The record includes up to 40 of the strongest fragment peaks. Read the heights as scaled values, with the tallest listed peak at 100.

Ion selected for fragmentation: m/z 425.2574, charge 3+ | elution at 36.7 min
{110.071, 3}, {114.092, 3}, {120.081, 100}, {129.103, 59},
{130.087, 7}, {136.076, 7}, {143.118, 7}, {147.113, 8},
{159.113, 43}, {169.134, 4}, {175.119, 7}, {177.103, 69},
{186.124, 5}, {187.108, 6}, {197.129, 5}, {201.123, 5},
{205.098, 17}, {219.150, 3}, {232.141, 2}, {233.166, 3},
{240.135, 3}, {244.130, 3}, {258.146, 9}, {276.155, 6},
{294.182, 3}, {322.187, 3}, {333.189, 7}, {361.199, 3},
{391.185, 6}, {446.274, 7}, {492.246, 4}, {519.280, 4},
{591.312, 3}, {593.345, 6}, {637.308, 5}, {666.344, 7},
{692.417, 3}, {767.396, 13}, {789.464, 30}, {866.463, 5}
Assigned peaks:
175.119 y1
232.141 y2
333.189 y3
446.274 y4
593.345 y5
692.417 y6
789.464 y7
187.108 b2
244.130 b3
159.113 a2
169.134 internal PV-CO
197.129 internal PV
120.081 imm(F)
Possible peptides:
* SVGIKPVFLTGR	99%
Modified residues: none
Chemical formula: C59H100N16O15
Calculated mass: 1272.7554 Da
Share of listed intensity explained: 45%
Bonds covered: 9 of 11
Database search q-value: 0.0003
Measured neutral mass: 1272.750 Da

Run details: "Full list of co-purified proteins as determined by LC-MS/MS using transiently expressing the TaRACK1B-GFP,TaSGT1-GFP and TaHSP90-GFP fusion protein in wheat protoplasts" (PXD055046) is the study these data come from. The sample was taken from Triticum aestivum. GFP-tagged wheat proteins TaRACK1B, TaSGT1 and TaHSP90 were transiently expressed in wheat protoplasts and immunoprecipitated to identify their co-purifying interacting proteins by LC-MS/MS. Each run holds the pull-down of one bait protein. Sample conditions: material: protoplasts; genotype: transient expression of TaSGT1-GFP; treatment: bait TaSGT1-GFP; time: 16 h after transfection; extract: immunoprecipitation eluate. Proteolysis was carried out with trypsin. The fragments were produced by HCD.